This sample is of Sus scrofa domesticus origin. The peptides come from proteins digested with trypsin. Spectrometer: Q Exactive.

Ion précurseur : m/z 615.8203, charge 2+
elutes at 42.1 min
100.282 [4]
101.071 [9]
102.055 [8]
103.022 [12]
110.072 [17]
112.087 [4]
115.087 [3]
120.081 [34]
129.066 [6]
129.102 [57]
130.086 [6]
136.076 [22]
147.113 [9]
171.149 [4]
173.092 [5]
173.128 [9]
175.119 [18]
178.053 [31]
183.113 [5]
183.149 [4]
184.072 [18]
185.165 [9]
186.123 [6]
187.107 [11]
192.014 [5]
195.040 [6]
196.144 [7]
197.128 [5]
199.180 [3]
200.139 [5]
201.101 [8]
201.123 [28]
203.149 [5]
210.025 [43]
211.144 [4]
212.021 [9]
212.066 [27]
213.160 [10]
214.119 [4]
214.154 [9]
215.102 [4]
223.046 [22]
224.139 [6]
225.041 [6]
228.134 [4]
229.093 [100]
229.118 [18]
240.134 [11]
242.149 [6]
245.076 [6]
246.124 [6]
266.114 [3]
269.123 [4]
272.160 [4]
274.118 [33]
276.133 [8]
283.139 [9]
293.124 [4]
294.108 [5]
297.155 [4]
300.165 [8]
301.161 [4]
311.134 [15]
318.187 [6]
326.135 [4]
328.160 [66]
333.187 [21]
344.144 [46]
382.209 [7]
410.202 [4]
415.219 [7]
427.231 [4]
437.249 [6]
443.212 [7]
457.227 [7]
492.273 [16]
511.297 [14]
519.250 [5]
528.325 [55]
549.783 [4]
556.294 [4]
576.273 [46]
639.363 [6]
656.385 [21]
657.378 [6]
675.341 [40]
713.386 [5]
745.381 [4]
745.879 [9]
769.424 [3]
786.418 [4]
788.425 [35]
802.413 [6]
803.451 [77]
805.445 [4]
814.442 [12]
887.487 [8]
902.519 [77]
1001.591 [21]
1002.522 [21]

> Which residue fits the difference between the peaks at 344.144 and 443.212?
Gap of 99.068 observed, consistent with residue mass 99.068 for valine (V).

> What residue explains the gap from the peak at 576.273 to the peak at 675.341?
The gap amounts to 99.068; the matching residue is valine (V) at residue mass 99.068.

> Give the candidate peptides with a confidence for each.
VEDVLVGADSAR (prob. 99%)

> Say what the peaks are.
* 576.27 = y6
* 344.14 = b3
* 675.34 = y7
* 788.43 = y8
* 201.12 = a2
* 1002.52 = y10
* 333.19 = y3
* 229.12 = b2
* 175.12 = y1
* 102.06 = E immonium
* 887.49 = y9
* 415.22 = a4
* 457.23 = int EDVL
* 443.21 = b4
* 519.25 = y5
* 326.14 = b3-H2O
* 228.13 = int VGA
* 556.29 = b5
* 112.09 = R-NH3 immonium

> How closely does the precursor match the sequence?
The calculated m/z comes out at 615.8199, for an error of +0.7 ppm.